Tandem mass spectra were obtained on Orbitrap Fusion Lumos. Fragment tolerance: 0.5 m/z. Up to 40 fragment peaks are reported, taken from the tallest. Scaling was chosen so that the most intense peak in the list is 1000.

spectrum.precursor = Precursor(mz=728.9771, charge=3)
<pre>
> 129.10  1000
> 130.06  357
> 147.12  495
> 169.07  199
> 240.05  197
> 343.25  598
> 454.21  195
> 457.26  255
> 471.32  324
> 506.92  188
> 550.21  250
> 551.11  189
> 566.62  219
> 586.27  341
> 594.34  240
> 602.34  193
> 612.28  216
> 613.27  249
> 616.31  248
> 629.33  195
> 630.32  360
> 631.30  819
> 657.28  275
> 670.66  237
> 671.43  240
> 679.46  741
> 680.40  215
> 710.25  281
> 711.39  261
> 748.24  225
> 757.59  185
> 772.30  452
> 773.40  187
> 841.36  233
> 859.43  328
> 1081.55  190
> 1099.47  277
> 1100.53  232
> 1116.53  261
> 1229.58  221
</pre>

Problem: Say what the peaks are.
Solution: y1-H2O or b3++ (129.10), y1 (147.12), b2-NH3 (169.07), b3-NH3 (240.05), y3 (343.25), y4-NH3 (454.21), b5 (457.26), y4 (471.32), y10-H3PO4++ (550.21), b6 (586.27), a7 (629.33), b7 (657.28), b8 (772.30), b8 iso1 (773.40), b9-H2O (841.36), b9 (859.43), y10-H3PO4 (1099.47), y10-H3PO4 iso1 (1100.53)

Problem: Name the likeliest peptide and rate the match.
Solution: KGAAEEADSEDS[Phospho]DAEEKPVK
How sure: probable, 95%
Other possibilities: none

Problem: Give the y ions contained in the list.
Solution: y1, y3 and y4.

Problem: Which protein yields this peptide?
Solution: Tuftelin-interacting protein 11 (Tfip11, Q9ERA6), residues 88 to 107.

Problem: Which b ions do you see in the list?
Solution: b5, b6, b7, b8 and b9.

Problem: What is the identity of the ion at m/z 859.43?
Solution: Ion b9 is the peak at m/z 859.43: the first 9 residues (KGAAEEADS), charge 1+.